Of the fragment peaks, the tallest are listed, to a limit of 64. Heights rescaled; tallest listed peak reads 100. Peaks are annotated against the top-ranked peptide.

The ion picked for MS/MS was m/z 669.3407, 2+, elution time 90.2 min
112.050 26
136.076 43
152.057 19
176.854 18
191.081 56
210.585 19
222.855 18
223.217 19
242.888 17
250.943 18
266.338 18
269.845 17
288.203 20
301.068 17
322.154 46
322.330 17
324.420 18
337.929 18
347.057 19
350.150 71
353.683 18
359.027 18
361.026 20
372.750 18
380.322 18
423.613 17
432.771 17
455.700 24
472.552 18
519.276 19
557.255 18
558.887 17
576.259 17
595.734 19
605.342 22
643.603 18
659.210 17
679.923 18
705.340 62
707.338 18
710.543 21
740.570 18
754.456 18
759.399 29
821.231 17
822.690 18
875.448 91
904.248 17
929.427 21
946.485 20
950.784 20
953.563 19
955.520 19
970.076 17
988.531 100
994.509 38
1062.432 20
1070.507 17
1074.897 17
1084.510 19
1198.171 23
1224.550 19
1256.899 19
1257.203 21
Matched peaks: 519.276 is y5 | 705.340 is y7 | 875.448 is y9 | 988.531 is y10 | 350.150 is b2 | 322.154 is a2 | 136.076 is immonium Y
Assignment: YWLGIADAEATK
Estimated confidence: fairly high, 90%
Could also be: none
Formula: C62H92N14O19 | Precursor error: +0.4 ppm | Intensity explained: 28% | Bond coverage: 4 of 11 | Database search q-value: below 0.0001 | Protein match: C-type lectin domain-containing protein (CHLRE_12g552300v5, A0A2K3D619) | Location: 621-632 | Species: Chlamydomonas reinhardtii | Residues whose order the peaks leave open: Y1-W2, G4-I5, A6-D7, A8-K12

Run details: organism=Chlamydomonas reinhardtii. The sample: material: soluble secretome of mating gametes; extract: SDS-PAGE gel slice, tryptic digest. Proteolysis: trypsin. Instrument: Orbitrap Fusion.